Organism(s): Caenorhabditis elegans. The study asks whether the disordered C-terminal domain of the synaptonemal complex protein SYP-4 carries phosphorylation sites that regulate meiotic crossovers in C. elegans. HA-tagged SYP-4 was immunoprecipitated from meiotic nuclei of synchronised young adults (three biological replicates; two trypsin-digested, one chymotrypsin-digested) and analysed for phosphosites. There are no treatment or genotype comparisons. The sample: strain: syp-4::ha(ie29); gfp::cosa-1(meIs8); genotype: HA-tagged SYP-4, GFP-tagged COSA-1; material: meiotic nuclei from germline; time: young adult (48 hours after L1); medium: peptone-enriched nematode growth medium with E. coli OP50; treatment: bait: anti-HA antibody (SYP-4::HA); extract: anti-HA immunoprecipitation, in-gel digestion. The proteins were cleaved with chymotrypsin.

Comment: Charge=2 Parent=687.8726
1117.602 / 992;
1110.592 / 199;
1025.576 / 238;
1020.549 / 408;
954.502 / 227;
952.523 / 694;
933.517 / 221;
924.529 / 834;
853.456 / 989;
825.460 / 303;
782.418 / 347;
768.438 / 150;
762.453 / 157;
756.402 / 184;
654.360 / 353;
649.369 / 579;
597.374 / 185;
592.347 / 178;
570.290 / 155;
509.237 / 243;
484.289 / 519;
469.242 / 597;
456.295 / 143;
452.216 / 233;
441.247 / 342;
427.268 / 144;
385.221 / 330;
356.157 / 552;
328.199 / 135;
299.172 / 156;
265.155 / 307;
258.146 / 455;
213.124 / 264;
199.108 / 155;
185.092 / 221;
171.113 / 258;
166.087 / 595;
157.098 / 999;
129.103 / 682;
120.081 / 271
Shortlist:
1) GVTPSGNIGKGAAVF 99%
Modified residues: none | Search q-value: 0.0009 | Protein's organism: Caenorhabditis elegans | Residues whose order the peaks leave open: G1-V2, G6-N7, K10-A13
Fragment matches: 166.087 y1 +F; 265.155 y2 +V; 592.347 y6; 649.369 y7 +G; 762.453 y8 +I; 933.517 y10 +GN; 1020.549 y11 +S; 1117.602 y12 +P; 157.098 b2 +GV; 258.146 b3 +T; 1110.592 b13; 129.103 a2; 171.113 internal-IG; 185.092 internal-PS; 199.108 internal-TP; 299.172 internal-GAAV; 328.199 internal-KGAA; 356.157 internal-PSGN; 469.242 internal-PSGNI; 120.081 F immonium